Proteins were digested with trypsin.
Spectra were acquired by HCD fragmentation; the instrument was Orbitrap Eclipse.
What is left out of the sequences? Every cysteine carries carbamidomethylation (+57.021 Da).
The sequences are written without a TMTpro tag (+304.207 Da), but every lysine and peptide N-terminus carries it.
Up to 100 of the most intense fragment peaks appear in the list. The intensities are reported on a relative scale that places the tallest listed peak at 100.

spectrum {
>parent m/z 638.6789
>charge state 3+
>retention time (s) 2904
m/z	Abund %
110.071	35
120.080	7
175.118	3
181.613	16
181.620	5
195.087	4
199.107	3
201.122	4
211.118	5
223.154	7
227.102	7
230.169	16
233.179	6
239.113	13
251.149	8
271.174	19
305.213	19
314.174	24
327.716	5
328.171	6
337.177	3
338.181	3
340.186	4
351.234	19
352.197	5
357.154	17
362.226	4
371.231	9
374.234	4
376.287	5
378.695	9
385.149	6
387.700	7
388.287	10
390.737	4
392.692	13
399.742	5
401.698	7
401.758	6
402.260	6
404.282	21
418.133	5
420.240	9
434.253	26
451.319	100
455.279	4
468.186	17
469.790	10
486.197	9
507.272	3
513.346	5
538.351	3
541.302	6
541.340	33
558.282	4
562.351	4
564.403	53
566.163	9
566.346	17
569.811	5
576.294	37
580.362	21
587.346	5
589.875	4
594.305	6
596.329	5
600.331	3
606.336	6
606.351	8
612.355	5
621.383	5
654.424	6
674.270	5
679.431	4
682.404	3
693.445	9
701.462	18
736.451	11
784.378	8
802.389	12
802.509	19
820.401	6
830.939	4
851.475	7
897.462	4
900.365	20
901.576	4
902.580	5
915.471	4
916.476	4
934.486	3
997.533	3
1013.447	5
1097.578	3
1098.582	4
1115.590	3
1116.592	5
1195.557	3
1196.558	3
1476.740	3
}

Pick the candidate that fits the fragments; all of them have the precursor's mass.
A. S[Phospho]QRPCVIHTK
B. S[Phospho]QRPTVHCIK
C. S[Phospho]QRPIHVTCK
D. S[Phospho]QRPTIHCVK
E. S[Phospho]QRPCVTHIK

Option: E; peptide: S[Phospho]QRPCVTHIK.

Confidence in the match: very high
Peak assignments:
ion	m/z
y1	451.319
y2	564.403
immonium H	110.071
intact tag	305.213
y4	802.509
y3 2+	351.234
y3	701.462
y4 2+	401.758
b5	1013.447
int THI	352.197
y5	901.576
b5-H3PO4 isotope	916.476
b5-H3PO4	915.471
b7-H3PO4	1115.590
int VTH	338.181
b7-H2O isotope	1196.558
b7-H2O	1195.557